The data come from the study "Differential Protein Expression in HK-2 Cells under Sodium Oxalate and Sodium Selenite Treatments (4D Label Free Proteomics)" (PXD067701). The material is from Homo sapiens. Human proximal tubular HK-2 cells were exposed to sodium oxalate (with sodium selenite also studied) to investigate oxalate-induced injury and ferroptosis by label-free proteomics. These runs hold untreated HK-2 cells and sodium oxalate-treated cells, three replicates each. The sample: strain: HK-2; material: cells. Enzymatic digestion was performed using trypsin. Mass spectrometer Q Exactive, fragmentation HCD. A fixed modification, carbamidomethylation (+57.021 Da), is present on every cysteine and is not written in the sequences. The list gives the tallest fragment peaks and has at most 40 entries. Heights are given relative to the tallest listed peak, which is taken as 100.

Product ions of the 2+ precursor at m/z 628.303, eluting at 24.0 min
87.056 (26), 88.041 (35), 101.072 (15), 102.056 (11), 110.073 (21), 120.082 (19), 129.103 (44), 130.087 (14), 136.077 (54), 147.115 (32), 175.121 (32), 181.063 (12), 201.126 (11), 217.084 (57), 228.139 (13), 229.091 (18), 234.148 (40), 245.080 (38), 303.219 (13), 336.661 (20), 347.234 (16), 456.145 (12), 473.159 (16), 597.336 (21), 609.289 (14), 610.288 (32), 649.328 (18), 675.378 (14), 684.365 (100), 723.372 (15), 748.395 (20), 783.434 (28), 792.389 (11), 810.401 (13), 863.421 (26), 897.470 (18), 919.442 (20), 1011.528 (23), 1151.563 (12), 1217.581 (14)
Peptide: DENNVSSYLSK [high]
Elemental formula: C52H82N14O22
Calculated mass: 1254.5728 Da
Bond coverage: 8 of 10
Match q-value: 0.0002
Taxon: Homo sapiens
Order not fixed by the main ion series: D1-E2, S7-Y8
Peak annotations: 87.056 (immonium N) | 88.041 (a1) | 102.056 (immonium E) | 129.103 (y1-H2O) | 130.087 (y1-NH3) | 136.077 (immonium Y) | 147.115 (y1) | 201.126 (internal LS) | 217.084 (a2) | 234.148 (y2) | 245.080 (b2) | 347.234 (y3) | 456.145 (b4-NH3) | 597.336 (y5) | 684.365 (y6) | 783.434 (y7) | 897.470 (y8) | 1011.528 (y9)